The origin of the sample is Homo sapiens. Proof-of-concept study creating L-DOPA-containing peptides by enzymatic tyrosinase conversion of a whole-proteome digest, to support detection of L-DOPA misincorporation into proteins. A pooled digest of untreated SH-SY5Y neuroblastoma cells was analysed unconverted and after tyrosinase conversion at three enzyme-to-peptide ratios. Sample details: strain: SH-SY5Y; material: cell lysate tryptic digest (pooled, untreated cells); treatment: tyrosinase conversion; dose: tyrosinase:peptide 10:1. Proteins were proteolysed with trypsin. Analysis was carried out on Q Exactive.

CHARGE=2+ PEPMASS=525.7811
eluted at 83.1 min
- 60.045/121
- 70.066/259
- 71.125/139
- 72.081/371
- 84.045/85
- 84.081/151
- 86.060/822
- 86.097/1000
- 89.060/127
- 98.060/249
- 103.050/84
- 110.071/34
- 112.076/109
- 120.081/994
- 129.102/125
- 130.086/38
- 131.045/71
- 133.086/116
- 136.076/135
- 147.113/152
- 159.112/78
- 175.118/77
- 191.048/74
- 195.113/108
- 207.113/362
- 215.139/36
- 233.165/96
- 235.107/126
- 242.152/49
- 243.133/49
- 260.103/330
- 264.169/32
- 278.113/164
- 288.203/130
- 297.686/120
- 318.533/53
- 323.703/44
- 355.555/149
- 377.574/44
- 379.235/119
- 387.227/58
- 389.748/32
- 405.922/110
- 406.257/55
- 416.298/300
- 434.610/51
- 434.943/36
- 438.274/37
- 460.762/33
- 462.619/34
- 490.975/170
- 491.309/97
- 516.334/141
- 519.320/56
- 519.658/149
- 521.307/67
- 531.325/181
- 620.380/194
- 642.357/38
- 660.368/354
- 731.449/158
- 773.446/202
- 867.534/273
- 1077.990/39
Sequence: [Carbamyl]-SFLEDIRK
Estimated confidence: 0.90
Chemical formula: C46H75N13O15 | Error: -2.8 ppm | Share of listed intensity explained: 44% | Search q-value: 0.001 | Protein: 6-phosphogluconate dehydrogenase, decarboxylating (PGD, P52209) | Protein positions: 318-325 | Protein's organism: Homo sapiens | Stretches of unproven order: I6-R7
Ions assigned:
147.113 y1
416.298 y3
531.325 y4
660.368 y5
773.446 y6
387.227 y6++
460.762 y7++
131.045 b1
278.113 b2
129.102 y1-H2O
130.086 y1-NH3
642.357 y5-H2O
260.103 b2-H2O
103.050 a1
60.045 Imm-S
84.045 Imm-E-H2O
84.081 Imm-K-NH3
86.097 Imm-L/I
120.081 Imm-F